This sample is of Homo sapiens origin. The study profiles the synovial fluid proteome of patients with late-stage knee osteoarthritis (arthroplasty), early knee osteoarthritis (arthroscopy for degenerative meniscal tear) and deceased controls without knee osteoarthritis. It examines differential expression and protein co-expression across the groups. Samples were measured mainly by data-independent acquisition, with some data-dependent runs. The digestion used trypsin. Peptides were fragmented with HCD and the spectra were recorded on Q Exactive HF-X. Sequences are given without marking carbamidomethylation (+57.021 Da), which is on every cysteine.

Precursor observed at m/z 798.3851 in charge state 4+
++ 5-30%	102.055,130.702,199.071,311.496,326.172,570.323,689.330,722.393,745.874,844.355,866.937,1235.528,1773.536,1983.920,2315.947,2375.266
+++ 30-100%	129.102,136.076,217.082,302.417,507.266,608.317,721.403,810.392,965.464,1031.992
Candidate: RPSCDIDKPPPNIELTGN[Deamidated]GYN[Deamidated]ELTGQFR
Reliability: likely, 80%
Observed mass: 3189.511 Da
Peak labels:
mz,ion
102.055,imm. E
136.076,imm. Y
507.266,y_4
608.317,y_5
689.330,b_12++
721.403,y_6
745.874,b_13++
810.392,b_14++
844.355,b_7
866.937,b_15++
965.464,y_8
1031.992,b_19++